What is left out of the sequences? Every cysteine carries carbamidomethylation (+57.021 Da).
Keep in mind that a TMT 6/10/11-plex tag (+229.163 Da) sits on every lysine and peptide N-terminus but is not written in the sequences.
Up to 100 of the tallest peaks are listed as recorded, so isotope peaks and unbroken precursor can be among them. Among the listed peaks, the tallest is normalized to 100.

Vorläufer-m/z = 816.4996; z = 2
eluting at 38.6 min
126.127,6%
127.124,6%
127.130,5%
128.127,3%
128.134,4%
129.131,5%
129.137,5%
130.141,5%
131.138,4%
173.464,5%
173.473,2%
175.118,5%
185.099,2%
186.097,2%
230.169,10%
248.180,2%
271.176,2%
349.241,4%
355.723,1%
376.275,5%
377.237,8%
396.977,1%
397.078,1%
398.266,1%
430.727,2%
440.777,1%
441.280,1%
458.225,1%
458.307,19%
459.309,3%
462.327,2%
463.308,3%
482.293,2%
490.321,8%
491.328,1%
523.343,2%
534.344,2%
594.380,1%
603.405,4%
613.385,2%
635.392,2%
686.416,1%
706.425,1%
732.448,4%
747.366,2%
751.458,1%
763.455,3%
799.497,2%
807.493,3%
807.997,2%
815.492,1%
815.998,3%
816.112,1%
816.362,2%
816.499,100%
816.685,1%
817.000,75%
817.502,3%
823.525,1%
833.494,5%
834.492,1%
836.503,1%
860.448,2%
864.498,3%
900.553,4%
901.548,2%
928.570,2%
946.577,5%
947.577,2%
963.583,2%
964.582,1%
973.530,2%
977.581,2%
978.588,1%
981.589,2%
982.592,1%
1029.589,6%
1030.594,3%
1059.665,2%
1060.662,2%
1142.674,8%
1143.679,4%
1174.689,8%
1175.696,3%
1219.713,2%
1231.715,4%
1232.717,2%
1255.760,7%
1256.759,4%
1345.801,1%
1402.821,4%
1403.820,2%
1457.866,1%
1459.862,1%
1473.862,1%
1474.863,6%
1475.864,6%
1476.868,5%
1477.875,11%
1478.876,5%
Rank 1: FIIETLIN(+0.98)GLLR
P(correct): 99%
Modified residues: deamidation on N8 | Molecular formula: C74[13C]4H131N16[15N]O20 | Monoisotopic mass: 1630.9861 Da | Error: -0.9 ppm | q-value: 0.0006 | Source protein: glutamine--fructose-6-phosphate transaminase (isomerizing) (CTHT_0003740, G0RZP9) | Protein positions: 67-78 | Measured neutral mass: 1630.985 Da
Annotation:
175.118,y1 +R
458.307,y4 +GLL
686.416,y6 +IN(+0.98)
799.497,y7 +L
900.553,y8 +T
1029.589,y9 +E
1142.674,y10 +I
1255.760,y11 +I
377.237,b1 +F
490.321,b2 +I
603.405,b3 +I
732.448,b4 +E
833.494,b5 +T
946.577,b6 +L
1059.665,b7 +I
1174.689,b8 +N(+0.98)
1231.715,b9 +G
1457.866,b11 +LL
271.176,y2-NH3
928.570,b6-H2O
349.241,a1
462.327,a2
807.493,precursor-H2O^2
816.499,precursor^2
230.169,cleaved tag
126.127,reporter ion
127.124,reporter ion
127.130,reporter ion
128.127,reporter ion
128.134,reporter ion
129.131,reporter ion
129.137,reporter ion
130.141,reporter ion
131.138,reporter ion
459.309,y4 13C
491.328,b2 13C
807.997,precursor-H2O^2 13C
817.000,precursor^2 13C
817.502,precursor^2 13C2
834.492,b5 13C
901.548,y8 13C
947.577,b6 13C
1030.594,y9 13C
1060.662,b7 13C
1143.679,y10 13C
1175.696,b8 13C
1232.717,b9 13C
1256.759,y11 13C

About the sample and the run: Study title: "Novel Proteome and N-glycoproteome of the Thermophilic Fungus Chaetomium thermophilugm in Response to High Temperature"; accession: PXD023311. Source species: Thermochaetoides thermophila. Experimental condition: strain: CGMCC 3.17990; material: mycelium; medium: CCM medium; time: 3 days growth; temperature: 30, 50 and 55 °C mixed in one TMT set; fraction: 16. The proteins had been digested by trypsin. Spectra from Q Exactive Plus, fragmentation method HCD.